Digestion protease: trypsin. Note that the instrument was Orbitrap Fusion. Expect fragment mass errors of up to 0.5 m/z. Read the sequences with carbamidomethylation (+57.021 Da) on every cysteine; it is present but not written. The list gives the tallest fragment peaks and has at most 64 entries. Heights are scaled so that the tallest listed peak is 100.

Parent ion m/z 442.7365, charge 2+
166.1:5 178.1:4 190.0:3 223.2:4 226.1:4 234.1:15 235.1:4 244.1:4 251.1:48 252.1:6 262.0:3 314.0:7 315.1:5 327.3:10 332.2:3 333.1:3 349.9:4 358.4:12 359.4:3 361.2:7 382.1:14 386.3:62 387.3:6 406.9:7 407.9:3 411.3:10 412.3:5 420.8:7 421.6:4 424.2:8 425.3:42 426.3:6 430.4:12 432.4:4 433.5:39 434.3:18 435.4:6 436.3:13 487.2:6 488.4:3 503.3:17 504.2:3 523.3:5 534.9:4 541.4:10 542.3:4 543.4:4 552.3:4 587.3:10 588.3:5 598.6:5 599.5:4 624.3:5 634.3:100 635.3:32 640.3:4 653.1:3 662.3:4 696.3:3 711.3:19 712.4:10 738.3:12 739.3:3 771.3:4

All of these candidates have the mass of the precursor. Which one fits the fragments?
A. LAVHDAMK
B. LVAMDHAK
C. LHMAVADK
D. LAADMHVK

C; LHMAVADK.

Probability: 0.99
Peak assignments:
- 223.2: a2
- 234.1: b2-NH3
- 244.1: y2-H2O
- 251.1: b2
- 262.0: y2
- 333.1: y3
- 382.1: b3
- 386.3: y7++
- 433.5: p-H2O++
- 503.3: y5
- 504.2: y5 isotope
- 552.3: b5
- 634.3: y6
- 635.3: y6 isotope
- 738.3: b7
- 739.3: b7 isotope
- 771.3: y7